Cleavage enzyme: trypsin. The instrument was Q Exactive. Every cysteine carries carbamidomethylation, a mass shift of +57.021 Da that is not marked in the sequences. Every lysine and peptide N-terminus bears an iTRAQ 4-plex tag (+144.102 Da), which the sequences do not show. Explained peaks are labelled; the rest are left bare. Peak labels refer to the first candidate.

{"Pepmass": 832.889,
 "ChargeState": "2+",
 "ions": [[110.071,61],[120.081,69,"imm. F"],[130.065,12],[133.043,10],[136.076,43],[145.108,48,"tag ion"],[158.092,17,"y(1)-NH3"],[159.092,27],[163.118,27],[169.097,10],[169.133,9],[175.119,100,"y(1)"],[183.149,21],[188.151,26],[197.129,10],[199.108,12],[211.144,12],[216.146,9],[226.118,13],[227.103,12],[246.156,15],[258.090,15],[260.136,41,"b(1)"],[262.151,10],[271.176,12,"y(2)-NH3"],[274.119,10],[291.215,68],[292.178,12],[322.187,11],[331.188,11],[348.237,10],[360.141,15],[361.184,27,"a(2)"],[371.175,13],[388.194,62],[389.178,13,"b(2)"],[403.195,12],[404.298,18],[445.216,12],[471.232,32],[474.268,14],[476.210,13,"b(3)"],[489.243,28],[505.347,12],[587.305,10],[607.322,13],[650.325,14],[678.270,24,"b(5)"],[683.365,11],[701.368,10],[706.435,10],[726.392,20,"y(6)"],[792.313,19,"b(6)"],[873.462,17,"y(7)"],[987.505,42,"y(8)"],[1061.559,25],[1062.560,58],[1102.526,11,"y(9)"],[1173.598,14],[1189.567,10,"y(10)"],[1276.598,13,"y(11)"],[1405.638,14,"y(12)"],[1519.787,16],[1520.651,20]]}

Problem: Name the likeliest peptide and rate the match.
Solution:
1) DESSDNFGSFFLR (99%)

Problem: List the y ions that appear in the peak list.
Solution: y1, y6, y7, y8, y9, y10, y11 and y12.